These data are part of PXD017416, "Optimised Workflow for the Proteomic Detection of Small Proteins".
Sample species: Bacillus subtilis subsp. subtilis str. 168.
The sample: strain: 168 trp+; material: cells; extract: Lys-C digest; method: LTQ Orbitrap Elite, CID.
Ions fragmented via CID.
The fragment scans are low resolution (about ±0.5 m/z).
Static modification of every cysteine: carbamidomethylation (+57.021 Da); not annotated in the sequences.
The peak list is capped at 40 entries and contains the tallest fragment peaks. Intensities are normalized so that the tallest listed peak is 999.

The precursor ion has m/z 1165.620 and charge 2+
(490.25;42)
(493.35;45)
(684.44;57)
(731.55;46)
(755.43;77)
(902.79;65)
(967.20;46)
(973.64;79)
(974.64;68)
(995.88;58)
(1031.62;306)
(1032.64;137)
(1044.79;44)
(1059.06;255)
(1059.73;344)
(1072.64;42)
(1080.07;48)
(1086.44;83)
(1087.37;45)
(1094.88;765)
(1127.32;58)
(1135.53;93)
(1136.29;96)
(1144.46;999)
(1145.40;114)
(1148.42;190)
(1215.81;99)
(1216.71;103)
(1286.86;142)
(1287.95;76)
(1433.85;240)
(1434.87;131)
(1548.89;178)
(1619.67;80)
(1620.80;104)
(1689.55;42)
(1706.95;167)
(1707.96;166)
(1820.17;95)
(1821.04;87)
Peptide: [Carbamyl]-VAPSILSADFAALGNEIKDVEK
Chance of being right: 0.80
Competing matches: other [0.20]
Neutral mass: 2329.225 Da
Fragment assignments:
(490.25;42) "y(4)"
(493.35;45) "b(5)-H2O"
(684.44;57) "?"
(731.55;46) "y(6)"
(755.43;77) "?"
(902.79;65) "?"
(967.20;46) "y(18)++"
(973.64;79) "?"
(974.64;68) "?"
(995.88;58) "?"
(1031.62;306) "y(9)"
(1032.64;137) "y(9) iso1"
(1044.79;44) "b(10)"
(1059.06;255) "y(20)++"
(1059.73;344) "?"
(1072.64;42) "?"
(1080.07;48) "?"
(1086.44;83) "?"
(1087.37;45) "?"
(1094.88;765) "y(21)++"
(1127.32;58) "?"
(1135.53;93) "?"
(1136.29;96) "?"
(1144.46;999) "y(10)"
(1145.40;114) "y(10) iso1"
(1148.42;190) "?"
(1215.81;99) "y(11)"
(1216.71;103) "?"
(1286.86;142) "y(12)"
(1287.95;76) "y(12) iso1"
(1433.85;240) "y(13)"
(1434.87;131) "y(13) iso1"
(1548.89;178) "y(14)"
(1619.67;80) "y(15)"
(1620.80;104) "?"
(1689.55;42) "?"
(1706.95;167) "y(16)"
(1707.96;166) "y(16) iso1"
(1820.17;95) "y(17)"
(1821.04;87) "y(17) iso1"